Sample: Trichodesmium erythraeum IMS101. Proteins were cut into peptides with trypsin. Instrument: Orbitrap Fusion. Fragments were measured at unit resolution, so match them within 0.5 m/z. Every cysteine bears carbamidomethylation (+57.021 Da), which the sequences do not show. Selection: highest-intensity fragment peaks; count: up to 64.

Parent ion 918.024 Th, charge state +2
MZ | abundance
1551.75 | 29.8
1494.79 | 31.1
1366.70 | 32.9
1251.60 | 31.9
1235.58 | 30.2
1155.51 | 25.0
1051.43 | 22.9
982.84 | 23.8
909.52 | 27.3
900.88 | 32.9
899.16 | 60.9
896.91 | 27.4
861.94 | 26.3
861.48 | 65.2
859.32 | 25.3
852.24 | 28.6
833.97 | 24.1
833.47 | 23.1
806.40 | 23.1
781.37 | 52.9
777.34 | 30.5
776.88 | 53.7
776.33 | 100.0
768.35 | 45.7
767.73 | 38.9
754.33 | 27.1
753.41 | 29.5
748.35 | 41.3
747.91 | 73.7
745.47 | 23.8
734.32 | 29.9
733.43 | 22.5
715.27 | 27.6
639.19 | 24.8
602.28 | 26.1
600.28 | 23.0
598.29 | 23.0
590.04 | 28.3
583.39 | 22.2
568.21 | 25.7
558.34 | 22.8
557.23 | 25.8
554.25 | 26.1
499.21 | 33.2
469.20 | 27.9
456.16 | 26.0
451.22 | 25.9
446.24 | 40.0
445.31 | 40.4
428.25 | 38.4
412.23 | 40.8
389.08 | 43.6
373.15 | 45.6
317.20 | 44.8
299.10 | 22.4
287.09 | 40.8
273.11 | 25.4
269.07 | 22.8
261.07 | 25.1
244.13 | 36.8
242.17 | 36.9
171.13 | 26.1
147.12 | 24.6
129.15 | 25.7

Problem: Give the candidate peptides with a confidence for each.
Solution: LGLGPTNEERPILQGLK
Confidence in the match: 99%
Close rivals: none

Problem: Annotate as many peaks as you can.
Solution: 129.15 y1-H2O | 147.12 y1 | 171.13 b2 | 242.17 y2-H2O | 299.10 y3-H2O | 317.20 y3 | 445.31 y4 | 747.91 y13^2 | 768.35 y7 | 776.33 y14^2 | 833.47 y15^2 | 861.48 y16^2 | 1494.79 y13 | 1551.75 y14

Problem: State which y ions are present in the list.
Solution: y1, y3, y4, y7, y13, y14, y15 and y16.

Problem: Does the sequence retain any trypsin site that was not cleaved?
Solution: No.

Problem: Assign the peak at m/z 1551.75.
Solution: m/z 1551.75 is assigned as y14, that is, the last 14 residues (GPTNEERPILQGLK), charge 1+.

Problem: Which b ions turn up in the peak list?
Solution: b2.